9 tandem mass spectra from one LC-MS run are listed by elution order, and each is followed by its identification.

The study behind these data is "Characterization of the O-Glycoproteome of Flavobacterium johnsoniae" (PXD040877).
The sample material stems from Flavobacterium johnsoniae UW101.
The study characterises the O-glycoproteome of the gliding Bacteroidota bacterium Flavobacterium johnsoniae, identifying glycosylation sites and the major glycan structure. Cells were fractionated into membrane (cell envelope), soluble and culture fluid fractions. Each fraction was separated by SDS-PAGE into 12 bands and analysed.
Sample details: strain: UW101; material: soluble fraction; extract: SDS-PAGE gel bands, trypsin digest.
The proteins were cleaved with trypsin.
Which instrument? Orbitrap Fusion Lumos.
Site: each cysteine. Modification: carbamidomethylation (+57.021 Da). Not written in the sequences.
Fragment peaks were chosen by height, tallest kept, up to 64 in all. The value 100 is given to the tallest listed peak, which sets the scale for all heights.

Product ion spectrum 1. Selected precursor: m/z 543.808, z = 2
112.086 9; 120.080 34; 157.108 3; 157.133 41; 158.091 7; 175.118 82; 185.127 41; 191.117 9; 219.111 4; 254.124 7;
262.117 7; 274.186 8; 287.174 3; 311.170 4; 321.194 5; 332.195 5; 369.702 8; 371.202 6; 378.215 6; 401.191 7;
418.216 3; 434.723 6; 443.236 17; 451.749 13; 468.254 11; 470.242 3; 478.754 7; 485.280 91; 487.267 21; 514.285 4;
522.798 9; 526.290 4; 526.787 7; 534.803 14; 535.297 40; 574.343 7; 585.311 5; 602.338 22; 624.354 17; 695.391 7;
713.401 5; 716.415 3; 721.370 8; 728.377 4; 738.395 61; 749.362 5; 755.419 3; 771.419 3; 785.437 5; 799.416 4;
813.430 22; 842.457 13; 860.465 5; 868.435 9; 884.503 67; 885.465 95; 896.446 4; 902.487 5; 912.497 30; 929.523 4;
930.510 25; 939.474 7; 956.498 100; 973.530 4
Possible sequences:
* IAFNRPNVR [almost certain]
Ion assignments: 956.50 y8-17, 885.47 y7-17, 485.28 y4, 175.12 y1, 884.50 a8, 738.40 y6-17, 185.13 b2, 157.13 a2, 535.30 p-17^2, 120.08 immonium F, 912.50 b8, 602.34 b5, 813.43 b7, 487.27 y8^2, 443.24 y7-17^2, 624.35 y5-17, 534.80 p-18^2, 451.75 y7^2, 468.25 y4-17, 191.12 internal-AF-28, 112.09 immonium R-17, 369.70 y6-17^2, 274.19 y2, 158.09 y1-17, 574.34 a5, 478.75 y8-17^2, 262.12 internal-FN, 371.20 y3-17, 378.22 y6^2, 321.19 y5^2, 902.49 y7, 332.20 b3, 585.31 b5-17, 785.44 a7, 973.53 y8, 219.11 internal-AF, 311.17 internal-PNV, 418.22 internal-FNR, 157.11 y1-18, 755.42 y6

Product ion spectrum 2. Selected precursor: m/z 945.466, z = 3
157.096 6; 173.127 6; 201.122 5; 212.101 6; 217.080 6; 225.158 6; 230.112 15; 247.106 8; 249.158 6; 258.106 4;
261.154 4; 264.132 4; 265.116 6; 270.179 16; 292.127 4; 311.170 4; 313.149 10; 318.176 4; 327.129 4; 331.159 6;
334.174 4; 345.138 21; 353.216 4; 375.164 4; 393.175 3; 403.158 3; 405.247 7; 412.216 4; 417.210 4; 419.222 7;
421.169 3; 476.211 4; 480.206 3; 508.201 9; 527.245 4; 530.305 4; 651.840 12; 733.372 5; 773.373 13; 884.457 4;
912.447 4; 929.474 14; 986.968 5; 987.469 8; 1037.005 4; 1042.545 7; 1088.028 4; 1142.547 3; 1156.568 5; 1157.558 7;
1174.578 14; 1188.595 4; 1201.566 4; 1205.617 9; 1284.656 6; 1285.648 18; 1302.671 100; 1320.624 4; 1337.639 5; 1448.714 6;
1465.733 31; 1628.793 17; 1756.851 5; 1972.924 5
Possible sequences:
* VGLYTQTVSEQYYPYIRPQETGNK [almost certain]
Ion assignments: 1302.67 y11, 1465.73 y12, 345.14 internal-SEQ, 1285.65 y11-17, 1628.79 y13, 270.18 b3, 230.11 internal-TQ, 929.47 y8, 773.37 y7, 651.84 y11^2, 313.15 internal-TQT-18, 1205.62 y10, 508.20 internal-SEQY, 247.11 internal-YT-18, 987.47 y16^2 iso1, 419.22 y4, 331.16 internal-TQT, 1448.71 y12-17, 265.12 internal-YT, 217.08 internal-SE, 1284.66 y11-18, 212.10 internal-TQ-18, 173.13 internal-TV-28, 157.10 b2, 1756.85 y14, 1972.92 y16, 986.97 y16^2, 733.37 y12^2, 201.12 internal-TV, 530.31 internal-PYIR, 258.11 internal-EQ, 912.45 y8-17, 327.13 internal-YY, 375.16 internal-YTQ-18, 292.13 internal-QY, 264.13 internal-QY-28, 334.17 internal-GLY, 318.18 y3, 261.15 y2, 1201.57 y20^2, 421.17 internal-EQY, 403.16 internal-EQY-18, 393.18 internal-YTQ, 1142.55 y19-17^2

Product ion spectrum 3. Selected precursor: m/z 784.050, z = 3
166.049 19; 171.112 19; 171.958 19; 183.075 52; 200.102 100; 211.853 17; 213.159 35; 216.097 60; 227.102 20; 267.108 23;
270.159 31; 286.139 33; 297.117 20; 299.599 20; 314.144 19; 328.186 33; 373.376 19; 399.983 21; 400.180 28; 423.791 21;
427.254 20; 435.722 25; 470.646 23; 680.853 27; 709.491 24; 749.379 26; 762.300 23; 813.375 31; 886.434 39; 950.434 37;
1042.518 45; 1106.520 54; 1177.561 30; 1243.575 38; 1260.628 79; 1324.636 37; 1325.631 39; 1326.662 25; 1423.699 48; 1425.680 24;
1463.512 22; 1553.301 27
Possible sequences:
* AQNTNADVIVFAGVHFM[Oxidation]AETAK [highly likely]
Ion assignments: 200.10 b2, 1260.63 y12-64, 1106.52 y10, 183.08 b2-17, 1423.70 y13, 1042.52 y10-64, 886.43 y8-64, 1325.63 y12 iso1, 1324.64 y12, 950.43 y8, 328.19 internal-DVI, 286.14 internal-ADV, 813.38 y7, 1177.56 y11, 400.18 internal-NADV, 749.38 y7-64, 427.25 internal-DVIV, 297.12 b3-17, 314.14 b3

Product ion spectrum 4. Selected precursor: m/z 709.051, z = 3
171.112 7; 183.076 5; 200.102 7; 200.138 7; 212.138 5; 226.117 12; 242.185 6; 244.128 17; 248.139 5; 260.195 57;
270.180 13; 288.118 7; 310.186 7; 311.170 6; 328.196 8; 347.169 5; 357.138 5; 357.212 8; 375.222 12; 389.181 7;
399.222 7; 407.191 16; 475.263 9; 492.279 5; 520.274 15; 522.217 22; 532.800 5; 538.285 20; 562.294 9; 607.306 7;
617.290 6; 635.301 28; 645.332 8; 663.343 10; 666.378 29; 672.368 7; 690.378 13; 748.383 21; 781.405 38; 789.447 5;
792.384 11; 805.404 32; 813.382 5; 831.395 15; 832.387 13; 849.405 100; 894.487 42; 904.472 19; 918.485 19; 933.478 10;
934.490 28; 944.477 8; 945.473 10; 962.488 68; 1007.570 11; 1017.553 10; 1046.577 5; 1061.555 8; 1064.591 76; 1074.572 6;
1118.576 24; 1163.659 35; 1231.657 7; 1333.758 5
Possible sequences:
* KAQFSTEGIVGLLDKYDIK [almost certain]
Ion assignments: 849.41 b8, 1064.59 y9, 962.49 b9, 260.20 y2, 894.49 y7, 781.41 y6, 1163.66 y10, 666.38 y5, 934.49 a9, 1118.58 b11, 522.22 internal-DKYD, 538.29 y4, 244.13 internal-DK, 407.19 internal-DKY, 831.40 b8-18, 520.27 y4-18, 270.18 internal-GIV, 375.22 y3, 1007.57 y8, 792.38 b7, 933.48 b17^2, 663.34 b6, 945.47 b9-18 iso1, 475.26 b4, 562.29 b5, 328.20 b3, 944.48 b9-18, 357.21 y3-18, 1061.56 b10, 645.33 b6-18, 171.11 internal-GI, 399.22 internal-EGIV, 1231.66 b12, 310.19 b3-18, 288.12 internal-TEG, 200.14 b2, 200.10 internal-AQ, 242.19 y2-18, 311.17 b3-17, 532.80 y9^2, 347.17 internal-AQF, 1333.76 y12, 1046.58 y9-18

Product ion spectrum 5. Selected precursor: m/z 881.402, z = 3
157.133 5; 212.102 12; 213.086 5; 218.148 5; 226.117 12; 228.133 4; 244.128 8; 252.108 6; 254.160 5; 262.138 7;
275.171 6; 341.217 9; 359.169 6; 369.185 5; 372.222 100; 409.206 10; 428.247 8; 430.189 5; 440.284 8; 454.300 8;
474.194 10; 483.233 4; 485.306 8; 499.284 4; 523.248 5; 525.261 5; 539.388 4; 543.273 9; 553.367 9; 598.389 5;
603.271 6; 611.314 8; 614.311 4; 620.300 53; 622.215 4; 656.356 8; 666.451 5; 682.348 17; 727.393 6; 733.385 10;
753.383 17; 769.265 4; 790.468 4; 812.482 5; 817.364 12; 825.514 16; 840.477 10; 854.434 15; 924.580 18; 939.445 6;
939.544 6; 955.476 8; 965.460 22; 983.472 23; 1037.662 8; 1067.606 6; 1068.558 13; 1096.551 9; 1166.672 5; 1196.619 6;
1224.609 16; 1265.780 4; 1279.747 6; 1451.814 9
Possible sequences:
* RPDELAAETIQFM[Oxidation]M[Oxidation]DELPNFDK [almost certain]
Ion assignments: 620.30 y5, 983.47 b9, 965.46 b9-18, 682.35 b6, 753.38 b7, 1224.61 b11, 1068.56 a10, 733.39 y6, 474.19 internal-PNFD, 409.21 y3, 1096.55 b10, 244.13 y2-18, 955.48 a9, 611.31 b5, 262.14 y2, 1196.62 a11, 603.27 y5-17, 359.17 internal-PNF, 523.25 y4, 369.19 b3, 254.16 b2, 483.23 b9-18^2

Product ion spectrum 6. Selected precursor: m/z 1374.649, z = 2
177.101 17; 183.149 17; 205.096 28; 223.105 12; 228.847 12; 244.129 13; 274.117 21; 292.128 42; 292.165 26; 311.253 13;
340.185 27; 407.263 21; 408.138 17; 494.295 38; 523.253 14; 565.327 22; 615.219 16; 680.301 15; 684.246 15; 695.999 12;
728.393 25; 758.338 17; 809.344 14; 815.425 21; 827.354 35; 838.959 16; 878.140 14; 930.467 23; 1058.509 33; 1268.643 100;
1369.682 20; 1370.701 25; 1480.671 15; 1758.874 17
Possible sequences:
* GFSYKDEYFELTPIENSYASFLK [almost certain]
Ion assignments: 1268.64 y11, 292.13 b3, 494.30 y4, 827.35 b7, 1058.51 y9, 205.10 b2, 340.19 internal-PIE, 292.17 internal-YK, 728.39 y6, 565.33 y5, 407.26 y3, 274.12 b3-18, 815.43 y7, 1369.68 y12, 1758.87 y15, 177.10 a2, 408.14 internal-DEY, 1480.67 b12, 680.30 b6-18, 809.34 b7-18, 244.13 internal-KD

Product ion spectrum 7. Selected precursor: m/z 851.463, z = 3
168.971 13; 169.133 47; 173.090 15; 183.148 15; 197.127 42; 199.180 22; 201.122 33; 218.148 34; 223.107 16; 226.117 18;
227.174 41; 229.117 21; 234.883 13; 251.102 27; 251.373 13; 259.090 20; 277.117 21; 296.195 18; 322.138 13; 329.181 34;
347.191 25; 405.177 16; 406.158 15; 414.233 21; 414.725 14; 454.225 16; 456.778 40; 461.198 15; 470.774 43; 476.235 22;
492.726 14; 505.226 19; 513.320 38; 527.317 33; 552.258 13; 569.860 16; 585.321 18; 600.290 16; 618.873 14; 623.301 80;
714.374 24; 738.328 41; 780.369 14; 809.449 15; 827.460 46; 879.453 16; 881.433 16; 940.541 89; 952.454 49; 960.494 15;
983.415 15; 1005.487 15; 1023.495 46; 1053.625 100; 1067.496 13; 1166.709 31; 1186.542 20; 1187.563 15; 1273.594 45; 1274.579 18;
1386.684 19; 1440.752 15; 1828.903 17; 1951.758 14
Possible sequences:
* KVQKDDIIIIISYATLDFEEAK [almost certain]
Ion assignments: 1053.63 b9, 940.54 b8, 623.30 y5, 952.45 y8, 1023.50 y9, 827.46 b7, 1273.59 y11, 470.77 b8^2, 227.17 internal-II, 738.33 y6, 218.15 y2, 329.18 y3-18, 201.12 y2-17, 527.32 b9^2, 1166.71 b10, 251.10 internal-SY, 347.19 y3, 714.37 b6, 199.18 internal-II-28, 476.24 y4, 414.23 b7^2, 277.12 internal-FE, 229.12 internal-DI, 259.09 internal-EE, 505.23 internal-LDFE, 1386.68 y12, 223.11 internal-SY-28, 173.09 internal-AT, 1005.49 y9-18, 809.45 b7-18, 406.16 internal-FEE, 322.14 internal-SYA

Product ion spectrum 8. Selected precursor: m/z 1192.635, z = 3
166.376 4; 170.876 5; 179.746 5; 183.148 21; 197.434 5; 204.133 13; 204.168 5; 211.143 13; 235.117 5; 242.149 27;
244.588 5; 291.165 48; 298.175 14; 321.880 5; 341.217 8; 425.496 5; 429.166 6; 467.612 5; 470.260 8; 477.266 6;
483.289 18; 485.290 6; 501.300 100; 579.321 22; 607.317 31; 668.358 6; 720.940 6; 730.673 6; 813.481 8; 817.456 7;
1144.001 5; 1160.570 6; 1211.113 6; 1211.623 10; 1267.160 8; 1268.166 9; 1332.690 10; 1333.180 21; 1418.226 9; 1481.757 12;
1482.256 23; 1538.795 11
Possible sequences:
* IQVEHPITEQVIDYDLIREQIMVAAGIPISGK [highly likely]
Ion assignments: 501.30 y5, 291.17 y3, 607.32 b5, 242.15 b2, 1482.26 b26^2 iso1, 579.32 a5, 183.15 internal-PI-28, 1333.18 b22^2 iso1, 483.29 y5-18, 298.18 internal-PIS, 204.13 y2, 211.14 internal-PI, 1481.76 b26^2, 1332.69 b22^2, 1267.16 b21^2, 470.26 b4, 813.48 y9, 341.22 b3, 817.46 b7, 668.36 internal-PITEQV, 235.12 internal-HP

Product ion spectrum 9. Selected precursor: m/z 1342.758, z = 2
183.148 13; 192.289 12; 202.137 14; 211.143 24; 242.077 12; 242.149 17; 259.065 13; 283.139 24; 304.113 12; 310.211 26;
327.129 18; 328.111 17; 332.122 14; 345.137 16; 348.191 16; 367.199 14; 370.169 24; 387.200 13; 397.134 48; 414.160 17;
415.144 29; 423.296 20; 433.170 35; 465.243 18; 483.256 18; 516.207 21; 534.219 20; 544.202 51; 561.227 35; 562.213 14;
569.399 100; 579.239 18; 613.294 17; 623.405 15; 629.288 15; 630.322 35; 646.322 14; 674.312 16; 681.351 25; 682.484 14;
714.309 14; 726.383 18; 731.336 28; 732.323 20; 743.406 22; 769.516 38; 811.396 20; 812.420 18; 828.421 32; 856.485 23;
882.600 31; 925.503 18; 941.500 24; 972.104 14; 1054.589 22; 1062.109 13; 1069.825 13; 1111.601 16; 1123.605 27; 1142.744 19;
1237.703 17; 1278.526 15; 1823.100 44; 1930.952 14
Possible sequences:
* QTDSFIGLPTPANSLFILSLPLVIK [highly likely]
Ion assignments: 569.40 y5, 1823.10 y17, 769.52 y7, 630.32 internal-PANSLF, 561.23 b5-18, 882.60 y8, 415.14 b4-17, 731.34 b7-18, 310.21 internal-PLV, 370.17 internal-PANS, 283.14 internal-PAN, 732.32 b7-17, 423.30 internal-LPLV, 1142.74 y10, 579.24 b5, 483.26 internal-PANSL, 327.13 b3-18, 414.16 b4-18, 328.11 b3-17, 345.14 b3, 348.19 internal-SFI, 674.31 b6-18, 367.20 internal-PTPA, 562.21 b5-17, 682.48 y6, 304.11 internal-TDS